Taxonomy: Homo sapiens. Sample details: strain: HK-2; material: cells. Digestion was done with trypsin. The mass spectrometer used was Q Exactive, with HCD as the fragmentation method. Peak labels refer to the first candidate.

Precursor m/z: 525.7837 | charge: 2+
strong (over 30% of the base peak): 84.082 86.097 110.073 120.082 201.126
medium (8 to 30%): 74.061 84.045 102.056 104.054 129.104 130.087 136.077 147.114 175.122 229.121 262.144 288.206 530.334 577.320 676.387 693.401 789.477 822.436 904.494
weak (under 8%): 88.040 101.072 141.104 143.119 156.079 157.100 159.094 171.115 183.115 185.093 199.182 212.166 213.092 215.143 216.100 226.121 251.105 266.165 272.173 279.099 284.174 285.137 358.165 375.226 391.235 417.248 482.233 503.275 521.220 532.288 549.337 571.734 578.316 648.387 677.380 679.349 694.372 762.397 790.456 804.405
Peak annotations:
- 84.045: immonium E-H2O
- 86.097: immonium L/I
- 88.040: a1
- 102.056: immonium E
- 136.077: immonium Y
- 175.122: y1
- 201.126: a2
- 229.121: b2
- 288.206: y2
- 358.165: b3
- 417.248: y3
- 530.334: y4
- 693.401: y5
- 822.436: y6
ID: DIEYIEIR
Chance of being right: 99%
Alternative assignments: none
Elemental formula: C47H75N11O16; Intensity explained: 41%; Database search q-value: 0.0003; Species: Homo sapiens; Residues whose order the peaks leave open: D1-I2